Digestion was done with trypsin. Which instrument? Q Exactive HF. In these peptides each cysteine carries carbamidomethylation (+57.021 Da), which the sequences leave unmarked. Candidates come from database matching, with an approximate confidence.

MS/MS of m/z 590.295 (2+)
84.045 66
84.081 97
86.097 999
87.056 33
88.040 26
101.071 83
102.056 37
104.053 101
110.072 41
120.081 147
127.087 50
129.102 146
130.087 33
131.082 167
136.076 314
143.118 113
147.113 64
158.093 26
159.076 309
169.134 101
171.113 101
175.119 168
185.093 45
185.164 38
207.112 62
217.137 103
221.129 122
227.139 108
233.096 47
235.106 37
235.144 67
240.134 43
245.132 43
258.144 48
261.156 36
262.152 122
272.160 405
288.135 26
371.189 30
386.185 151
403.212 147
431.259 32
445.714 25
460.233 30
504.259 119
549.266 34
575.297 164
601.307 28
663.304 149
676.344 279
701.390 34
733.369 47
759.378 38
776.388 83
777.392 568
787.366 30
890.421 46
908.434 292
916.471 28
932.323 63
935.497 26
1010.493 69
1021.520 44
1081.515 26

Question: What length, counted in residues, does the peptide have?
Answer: Residue count: 11.

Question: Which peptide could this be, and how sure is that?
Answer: SALMTTATPMR, probability 99%

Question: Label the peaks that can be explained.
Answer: 86.097 is immonium L/I | 104.053 is immonium M | 131.082 is a2+ | 158.093 is y1-NH3+ | 159.076 is b2+ | 175.119 is y1+ | 217.137 is internal LM-CO | 233.096 is internal MT | 245.132 is internal LM | 272.160 is b3+ | 386.185 is y3-NH3+ | 403.212 is y3+ | 445.714 is y8-H2O++ | 504.259 is y4+ | 575.297 is y5+ | 759.378 is b8-H2O+ | 890.421 is y8-H2O+ | 908.434 is y8+ | 1021.520 is y9+

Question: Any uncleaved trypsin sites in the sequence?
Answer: None present.

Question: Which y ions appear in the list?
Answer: y1, y3, y4, y5, y8 and y9.

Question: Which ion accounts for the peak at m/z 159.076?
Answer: m/z 159.076 is identified as b2+, representing the first 2 residues (SA), charge 1+.

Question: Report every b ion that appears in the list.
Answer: b2 and b3.